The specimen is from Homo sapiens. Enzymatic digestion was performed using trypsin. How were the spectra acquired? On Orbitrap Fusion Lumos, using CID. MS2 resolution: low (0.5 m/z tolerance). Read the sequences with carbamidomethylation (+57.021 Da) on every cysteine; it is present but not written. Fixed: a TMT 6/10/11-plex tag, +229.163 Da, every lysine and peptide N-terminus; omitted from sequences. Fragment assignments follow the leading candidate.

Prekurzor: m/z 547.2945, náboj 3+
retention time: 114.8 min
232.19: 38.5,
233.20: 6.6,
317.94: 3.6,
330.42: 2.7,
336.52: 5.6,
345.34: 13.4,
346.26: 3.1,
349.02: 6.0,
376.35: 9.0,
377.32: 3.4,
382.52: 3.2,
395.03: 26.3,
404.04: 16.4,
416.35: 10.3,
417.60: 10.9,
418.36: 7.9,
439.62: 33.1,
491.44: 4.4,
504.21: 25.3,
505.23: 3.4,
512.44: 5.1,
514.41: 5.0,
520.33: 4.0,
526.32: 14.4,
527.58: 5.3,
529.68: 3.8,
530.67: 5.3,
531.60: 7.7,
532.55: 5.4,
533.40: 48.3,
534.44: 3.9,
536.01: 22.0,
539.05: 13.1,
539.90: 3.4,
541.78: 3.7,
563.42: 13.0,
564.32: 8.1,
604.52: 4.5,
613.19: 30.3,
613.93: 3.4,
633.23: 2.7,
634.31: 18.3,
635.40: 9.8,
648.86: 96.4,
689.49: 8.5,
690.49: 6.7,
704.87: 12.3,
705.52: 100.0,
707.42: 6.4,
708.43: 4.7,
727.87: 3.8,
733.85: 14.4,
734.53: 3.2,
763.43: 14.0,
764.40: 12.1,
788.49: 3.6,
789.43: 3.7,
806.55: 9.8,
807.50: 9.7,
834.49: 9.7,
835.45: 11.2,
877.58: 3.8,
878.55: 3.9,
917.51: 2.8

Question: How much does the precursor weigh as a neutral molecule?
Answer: Using (m/z − 1.00728) × 3, the mass is 1638.862 Da.

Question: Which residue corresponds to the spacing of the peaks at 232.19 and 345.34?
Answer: gap=113.15; residue=leucine or isoleucine (L/I); residue mass=113.08

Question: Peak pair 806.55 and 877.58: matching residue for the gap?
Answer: gap=71.03; residue=alanine (A); residue mass=71.04

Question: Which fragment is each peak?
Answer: 232.19 -> y2; 345.34 -> y3; 404.04 -> b6^2; 416.35 -> y4; 417.60 -> y8^2; 439.62 -> b7^2; 504.21 -> b8^2; 533.40 -> b3; 534.44 -> b3 13C; 563.42 -> y5; 613.19 -> b10^2; 634.31 -> y6; 635.40 -> y6 13C; 689.49 -> b5-H2O; 704.87 -> b12^2; 707.42 -> b5; 733.85 -> b13^2; 763.43 -> y7; 788.49 -> b6-H2O; 806.55 -> b6; 834.49 -> y8; 877.58 -> b7

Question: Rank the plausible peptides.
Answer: {"FGVSSVAEAM(+15.99)ALGR": "99%"}